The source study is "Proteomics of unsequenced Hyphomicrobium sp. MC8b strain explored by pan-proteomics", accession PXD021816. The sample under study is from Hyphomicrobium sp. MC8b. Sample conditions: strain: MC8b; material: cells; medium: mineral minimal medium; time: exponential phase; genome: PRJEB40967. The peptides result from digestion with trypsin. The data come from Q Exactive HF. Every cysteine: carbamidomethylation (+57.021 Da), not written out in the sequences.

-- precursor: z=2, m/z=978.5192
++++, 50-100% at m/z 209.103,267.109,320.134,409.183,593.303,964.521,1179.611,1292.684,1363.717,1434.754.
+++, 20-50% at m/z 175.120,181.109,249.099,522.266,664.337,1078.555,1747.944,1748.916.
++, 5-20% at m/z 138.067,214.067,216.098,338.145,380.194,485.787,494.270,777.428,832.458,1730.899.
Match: HAEALAAITNPTVNSYKR
Probability: 99%
Modifications: none
Elemental formula: C85H138N26O27
Monoisotopic mass: 1955.0225 Da
Precursor error: +0.7 ppm
Bond coverage: 10 of 17
Order not shown by the fragments: H1-A2, P11-K17
Fragment ions: 175.120 is y1+; 181.109 is a2+; 209.103 is b2+; 216.098 is TN internal; 320.134 is b3-H2O+; 338.145 is b3+; 409.183 is b4+; 494.270 is a5+; 522.266 is b5+; 593.303 is b6+; 664.337 is b7+; 777.428 is b8+; 964.521 is y8+; 1078.555 is y9+; 1179.611 is y10+; 1292.684 is y11+; 1363.717 is y12+; 1434.754 is y13+; 1730.899 is y16-NH3+; 1747.944 is y16+